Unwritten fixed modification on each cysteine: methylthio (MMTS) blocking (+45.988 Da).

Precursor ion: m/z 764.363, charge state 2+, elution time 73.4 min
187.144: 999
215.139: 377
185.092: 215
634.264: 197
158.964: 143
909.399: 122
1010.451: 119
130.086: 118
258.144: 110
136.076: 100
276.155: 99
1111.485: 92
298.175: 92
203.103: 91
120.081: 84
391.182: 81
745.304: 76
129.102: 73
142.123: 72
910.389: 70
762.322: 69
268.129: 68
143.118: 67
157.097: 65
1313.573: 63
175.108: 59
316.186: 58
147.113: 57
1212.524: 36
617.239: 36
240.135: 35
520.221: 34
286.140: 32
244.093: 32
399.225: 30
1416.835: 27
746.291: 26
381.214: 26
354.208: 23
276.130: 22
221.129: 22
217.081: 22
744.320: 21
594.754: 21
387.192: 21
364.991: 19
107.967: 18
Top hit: TLTTTTFQNEDEK
How sure: near certain
Formula: C64H102N16O27
Matched intensity: 79%
Cleavages seen: 11 of 12
Protein's organism: Homo sapiens
Peptide ends: one end was not made by the enzyme
Order not fixed by the main ion series: T1-L2
Assigned peaks:
187.144: 999 a2
215.139: 377 b2
185.092: 215 int. TT-H2O
634.264: 197 y5
158.964: 143 unassigned
909.399: 122 y7
1010.451: 119 y8
130.086: 118 y1-NH3
258.144: 110 y2-H2O
136.076: 100 unassigned
276.155: 99 y2
1111.485: 92 y9
298.175: 92 b3-H2O
203.103: 91 int. TT
120.081: 84 imm(F)
391.182: 81 y3
745.304: 76 y6-NH3
129.102: 73 y1-H2O
142.123: 72 unassigned
910.389: 70 unassigned
762.322: 69 y6
268.129: 68 unassigned
143.118: 67 unassigned
157.097: 65 unassigned
1313.573: 63 y11
175.108: 59 int. TT-CO
316.186: 58 b3
147.113: 57 y1
1212.524: 36 y10
617.239: 36 y5-NH3
240.135: 35 unassigned
520.221: 34 y4
286.140: 32 unassigned
244.093: 32 int. NE
399.225: 30 b4-H2O
1416.835: 27 unassigned
746.291: 26 unassigned
381.214: 26 unassigned
354.208: 23 unassigned
276.130: 22 unassigned
221.129: 22 unassigned
217.081: 22 unassigned
744.320: 21 y6-H2O
594.754: 21 unassigned
387.192: 21 unassigned
364.991: 19 unassigned
107.967: 18 unassigned

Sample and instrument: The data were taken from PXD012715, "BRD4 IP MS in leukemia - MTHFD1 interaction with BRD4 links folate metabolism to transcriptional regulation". Species sampled: Homo sapiens. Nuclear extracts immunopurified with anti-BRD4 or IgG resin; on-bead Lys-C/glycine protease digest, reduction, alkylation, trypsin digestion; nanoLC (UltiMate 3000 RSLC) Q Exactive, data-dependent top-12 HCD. Recorded for this sample: material: nuclear extract of leukemia cells; treatment: anti-BRD4 pull-down; extract: BRD4 immunopurification, on-bead digest. enzyme=trypsin. Spectra were recorded on Q Exactive using HCD fragmentation.